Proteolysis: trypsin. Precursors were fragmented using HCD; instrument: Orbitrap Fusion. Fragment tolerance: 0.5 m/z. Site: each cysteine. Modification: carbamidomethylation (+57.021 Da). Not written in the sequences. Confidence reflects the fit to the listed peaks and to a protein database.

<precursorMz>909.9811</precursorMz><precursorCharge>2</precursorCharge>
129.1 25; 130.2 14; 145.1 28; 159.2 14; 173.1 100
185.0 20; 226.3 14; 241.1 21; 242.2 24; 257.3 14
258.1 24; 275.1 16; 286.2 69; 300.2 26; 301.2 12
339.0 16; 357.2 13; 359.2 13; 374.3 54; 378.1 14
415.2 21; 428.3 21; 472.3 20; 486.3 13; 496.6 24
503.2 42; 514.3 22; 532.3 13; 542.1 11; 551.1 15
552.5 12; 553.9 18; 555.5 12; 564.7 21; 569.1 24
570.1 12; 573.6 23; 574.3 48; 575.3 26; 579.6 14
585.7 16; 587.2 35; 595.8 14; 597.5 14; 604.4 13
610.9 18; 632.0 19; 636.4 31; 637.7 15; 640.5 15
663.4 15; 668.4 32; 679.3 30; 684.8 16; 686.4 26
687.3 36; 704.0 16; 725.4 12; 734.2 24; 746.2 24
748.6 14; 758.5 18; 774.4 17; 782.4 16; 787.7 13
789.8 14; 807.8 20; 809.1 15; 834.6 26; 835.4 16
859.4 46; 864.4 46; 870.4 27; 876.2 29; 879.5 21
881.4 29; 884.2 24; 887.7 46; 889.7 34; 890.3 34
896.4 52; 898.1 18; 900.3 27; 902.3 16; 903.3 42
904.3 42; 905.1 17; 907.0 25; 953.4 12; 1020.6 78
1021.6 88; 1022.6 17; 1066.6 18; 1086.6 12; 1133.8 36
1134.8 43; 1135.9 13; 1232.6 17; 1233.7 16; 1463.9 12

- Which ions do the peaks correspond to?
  {"y2": 275.1, "y3": 374.3, "y4": 503.2, "y5": 574.3, "y6": 687.3, "y9": 1020.6, "y10": 1133.8, "y11": 1232.6, "y16++": 859.4, "b2": 173.1, "b3": 286.2, "b4": 357.2, "b5": 472.3, "b6": 587.2, "b7": 686.4, "y4-NH3": 486.3, "b7-H2O": 668.4, "a2": 145.1, "y11 isotope": 1233.7}

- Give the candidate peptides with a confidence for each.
  TALADDVLGEFIAEVQK [0.99]

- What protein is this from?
  Parvulin-like PPIase (KEC54_26695, A0AAX3WEU1), residues 599 to 615; number of other genes with the same peptide: 2.